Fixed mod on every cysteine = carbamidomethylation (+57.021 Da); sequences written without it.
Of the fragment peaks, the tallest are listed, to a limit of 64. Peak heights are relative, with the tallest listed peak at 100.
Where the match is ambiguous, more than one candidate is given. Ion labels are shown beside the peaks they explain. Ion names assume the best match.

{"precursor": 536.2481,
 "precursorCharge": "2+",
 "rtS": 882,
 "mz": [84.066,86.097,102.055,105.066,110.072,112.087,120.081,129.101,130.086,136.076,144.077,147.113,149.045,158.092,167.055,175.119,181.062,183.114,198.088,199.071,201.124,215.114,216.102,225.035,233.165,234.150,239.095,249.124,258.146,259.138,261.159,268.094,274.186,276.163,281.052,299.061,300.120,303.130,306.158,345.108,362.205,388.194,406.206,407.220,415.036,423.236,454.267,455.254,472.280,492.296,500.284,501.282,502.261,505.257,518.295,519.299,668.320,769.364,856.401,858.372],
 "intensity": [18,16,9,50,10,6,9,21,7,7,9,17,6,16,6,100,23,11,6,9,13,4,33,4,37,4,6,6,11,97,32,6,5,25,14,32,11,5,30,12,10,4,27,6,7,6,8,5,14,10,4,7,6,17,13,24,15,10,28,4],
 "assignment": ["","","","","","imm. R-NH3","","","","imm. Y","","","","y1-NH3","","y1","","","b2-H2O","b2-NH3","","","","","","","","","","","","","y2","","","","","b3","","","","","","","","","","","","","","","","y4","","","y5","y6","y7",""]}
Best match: SQSTYCAVR - very high
Mods: only the fixed ones
Error: +0.1 ppm
Share of listed intensity explained: 23%
Backbone bonds with an ion: 6 of 8
Source protein: Capsular polysaccharide biosynthesis protein (capD, A0A0H2ZRZ4)
Location: 446-454
Organism: Streptococcus pneumoniae
Observed mass: 1070.482 Da
Residues whose order the peaks leave open: S1-Q2, C6-A7

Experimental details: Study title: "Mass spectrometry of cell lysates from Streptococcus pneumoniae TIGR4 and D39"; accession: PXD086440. The study covers Streptococcus pneumoniae TIGR4 and Streptococcus pneumoniae D39. Conditions of this sample: strain: TIGR4; genotype: wild type; material: cell lysate; extract: size-exclusion fractions 4-5, >10 kDa, SDS-PAGE band. Digested with trypsin. Tandem mass spectra were obtained on Q Exactive HF.